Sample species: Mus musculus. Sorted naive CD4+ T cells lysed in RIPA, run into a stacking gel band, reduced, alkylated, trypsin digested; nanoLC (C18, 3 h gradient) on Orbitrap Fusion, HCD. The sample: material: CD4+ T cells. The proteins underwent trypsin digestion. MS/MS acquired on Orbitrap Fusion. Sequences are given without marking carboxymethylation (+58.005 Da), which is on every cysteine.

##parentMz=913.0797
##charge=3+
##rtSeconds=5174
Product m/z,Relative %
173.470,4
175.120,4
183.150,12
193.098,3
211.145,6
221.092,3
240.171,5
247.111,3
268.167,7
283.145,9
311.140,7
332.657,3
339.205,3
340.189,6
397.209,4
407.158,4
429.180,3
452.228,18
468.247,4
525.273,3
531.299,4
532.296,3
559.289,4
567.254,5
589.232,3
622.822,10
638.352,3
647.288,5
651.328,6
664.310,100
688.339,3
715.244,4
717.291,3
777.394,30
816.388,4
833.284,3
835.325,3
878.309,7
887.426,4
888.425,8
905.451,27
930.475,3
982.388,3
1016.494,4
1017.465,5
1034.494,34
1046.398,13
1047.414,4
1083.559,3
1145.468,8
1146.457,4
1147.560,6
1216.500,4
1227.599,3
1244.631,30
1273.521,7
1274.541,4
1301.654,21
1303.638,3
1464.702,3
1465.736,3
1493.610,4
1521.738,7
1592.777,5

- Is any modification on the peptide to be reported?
  Modifications to report: none.

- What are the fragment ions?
  - 175.120: y1 +R
- 452.228: y3 +YN
- 567.254: y4 +D
- 664.310: y5 +P
- 332.657: y5^2+
- 777.394: y6 +L
- 905.451: y7 +Q
- 1034.494: y8 +E
- 1244.631: y10 +PI
- 622.822: y10^2+
- 1301.654: y11 +G
- 651.328: y11^2+
- 1521.738: y13 +GY
- 1592.777: y14 +A
- 930.475: y17^2+ +PAV
- 311.140: b2 +YF
- 589.232: b4 +YD
- 717.291: b5 +Q
- 878.309: b6 +C
- 1046.398: b8 +PA
- 1145.468: b9 +V
- 1216.500: b10 +A
- 1273.521: b11 +G
- 1493.610: b13 +YG
- 888.425: y7-NH3
- 1017.465: y8-NH3
- 1227.599: y10-NH3
- 283.145: a2
- 183.150: int. PI-CO
- 193.098: int. GY-CO
- 211.145: int. PI
- 221.092: int. GY
- 268.167: int. PAV
- 339.205: int. QLP
- 340.189: int. PIE
- 397.209: int. GPIE
- 407.158: int. YDQ
- 429.180: int. CPAV
- 468.247: int. PIEQ
- 559.289: int. PAVAGY

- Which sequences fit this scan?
  YFYDQCPAVAGYGPIEQLPDYNR [high, 99%]

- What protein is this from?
  Cytochrome b-c1 complex subunit 1, mitochondrial (Uqcrc1, Q9CZ13), residues 448 to 470.

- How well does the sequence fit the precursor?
  Against the calculated m/z of 913.0795, the error is +0.2 ppm.

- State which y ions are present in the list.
  y1, y3, y4, y5, y6, y7, y8, y10, y11, y13, y14 and y17.